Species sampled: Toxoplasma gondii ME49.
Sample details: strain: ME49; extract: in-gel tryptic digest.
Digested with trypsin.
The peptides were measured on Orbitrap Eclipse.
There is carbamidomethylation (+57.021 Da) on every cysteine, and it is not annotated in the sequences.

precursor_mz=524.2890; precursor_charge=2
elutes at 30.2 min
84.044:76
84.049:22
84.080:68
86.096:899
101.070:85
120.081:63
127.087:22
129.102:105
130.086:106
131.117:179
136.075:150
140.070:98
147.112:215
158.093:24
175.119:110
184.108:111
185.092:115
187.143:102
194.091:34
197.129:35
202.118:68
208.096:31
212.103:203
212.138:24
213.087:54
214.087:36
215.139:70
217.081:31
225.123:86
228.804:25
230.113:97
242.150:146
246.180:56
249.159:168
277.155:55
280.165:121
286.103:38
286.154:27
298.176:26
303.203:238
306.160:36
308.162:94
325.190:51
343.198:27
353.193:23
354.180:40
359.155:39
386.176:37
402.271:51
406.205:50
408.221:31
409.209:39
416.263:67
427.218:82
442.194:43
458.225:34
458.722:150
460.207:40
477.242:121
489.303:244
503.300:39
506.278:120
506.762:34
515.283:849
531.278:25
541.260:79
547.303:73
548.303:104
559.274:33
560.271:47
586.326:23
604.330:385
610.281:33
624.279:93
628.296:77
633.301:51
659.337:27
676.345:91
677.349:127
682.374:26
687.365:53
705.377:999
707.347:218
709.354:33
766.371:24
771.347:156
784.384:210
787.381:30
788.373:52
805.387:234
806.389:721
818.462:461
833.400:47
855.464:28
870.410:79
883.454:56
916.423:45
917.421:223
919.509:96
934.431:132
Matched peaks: y1 +K at 147.112 | y2 +V at 246.180 | y3 +G at 303.203 | y4 +V at 402.271 | y5 +S at 489.303 | y6 +D at 604.330 | y7 +T at 705.377 | y7^2 at 353.193 | y8 +I at 818.462 | y9 +T at 919.509 | b2 +QT at 230.113 | b3 +I at 343.198 | b5 +TD at 559.274 | y1-H2O at 129.102 | y1-NH3 at 130.086 | y7-H2O at 687.365 | b2-H2O at 212.103 | b2-NH3 at 213.087 | b3-H2O at 325.190 | b4-NH3 at 427.218 | b5-H2O at 541.260 | b6-H2O at 628.296 | b8-H2O at 784.384 | b9-H2O at 883.454 | a1 at 101.070 | a2 at 202.118 | a5 at 531.278 | prec-H2O^2 at 515.283 | int(TI-CO) at 187.143 | int(TI-H2O) at 197.129 | int(TI) at 215.139 | int(TD) at 217.081 | int(DSVG) at 359.155 | immonium Q-NH3 at 84.044 | immonium K-NH3 at 84.080 | immonium L/I at 86.096
Call: QTITDSVGVK
Reliability: very strong, 99%
Bond coverage: 9 of 9
Species: Toxoplasma gondii
Observed mass: 1046.563 Da
Order not fixed by the main ion series: none